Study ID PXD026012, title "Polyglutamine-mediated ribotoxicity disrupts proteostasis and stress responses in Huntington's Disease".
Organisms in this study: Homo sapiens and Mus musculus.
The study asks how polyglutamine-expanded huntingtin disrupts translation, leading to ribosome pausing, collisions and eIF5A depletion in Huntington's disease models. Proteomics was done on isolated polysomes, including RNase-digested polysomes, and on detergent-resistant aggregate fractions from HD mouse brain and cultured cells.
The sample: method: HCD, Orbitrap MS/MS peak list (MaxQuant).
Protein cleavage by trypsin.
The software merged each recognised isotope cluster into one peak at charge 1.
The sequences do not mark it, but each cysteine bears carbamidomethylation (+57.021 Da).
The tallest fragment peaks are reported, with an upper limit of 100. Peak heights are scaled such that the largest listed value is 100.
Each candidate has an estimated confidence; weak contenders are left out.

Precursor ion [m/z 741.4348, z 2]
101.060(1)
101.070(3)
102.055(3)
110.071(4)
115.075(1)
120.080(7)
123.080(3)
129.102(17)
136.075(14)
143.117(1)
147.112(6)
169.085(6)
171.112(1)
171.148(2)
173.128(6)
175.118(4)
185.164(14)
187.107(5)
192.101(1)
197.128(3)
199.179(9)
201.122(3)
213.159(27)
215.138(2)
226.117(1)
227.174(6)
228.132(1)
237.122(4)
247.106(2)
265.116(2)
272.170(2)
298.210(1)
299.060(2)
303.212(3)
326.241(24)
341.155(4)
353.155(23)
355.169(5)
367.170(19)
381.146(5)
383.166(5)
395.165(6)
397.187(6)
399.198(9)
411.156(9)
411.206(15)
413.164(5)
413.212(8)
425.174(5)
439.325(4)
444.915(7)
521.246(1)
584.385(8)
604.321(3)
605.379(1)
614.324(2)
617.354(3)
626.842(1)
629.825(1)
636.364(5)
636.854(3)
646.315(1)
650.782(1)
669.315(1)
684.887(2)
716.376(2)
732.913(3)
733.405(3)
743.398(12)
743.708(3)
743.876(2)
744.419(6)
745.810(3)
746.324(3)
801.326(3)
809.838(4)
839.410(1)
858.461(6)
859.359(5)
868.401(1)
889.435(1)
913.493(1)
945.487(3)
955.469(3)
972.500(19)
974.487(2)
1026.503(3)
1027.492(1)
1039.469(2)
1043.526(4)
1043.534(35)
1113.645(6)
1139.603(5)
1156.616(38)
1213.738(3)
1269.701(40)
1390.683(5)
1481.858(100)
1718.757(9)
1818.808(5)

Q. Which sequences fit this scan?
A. LVILANNCPALRK (0.99)

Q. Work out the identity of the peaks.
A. parent at 1481.858, y11 at 1269.701, y10 at 1156.616, y9 at 1043.534, b2 at 213.159, b3 at 326.241, y8 at 972.500, y1-H2O at 129.102, a2 at 185.164, int(LANN) at 413.212, y5 at 584.385, y6 at 744.419, y7 at 858.461, y1 at 147.112, b4 at 439.325, y2 at 303.212, parent-NH3²⁺ at 732.913, y9-NH3 at 1026.503, y8-NH3 at 955.469, y12²⁺ at 684.887, y11-NH3²⁺ at 626.842, int(ILA) at 298.210

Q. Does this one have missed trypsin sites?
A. 1, located after R12.

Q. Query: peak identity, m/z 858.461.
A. m/z 858.461 represents y7, namely the last 7 residues (NCPALRK), charge 1+.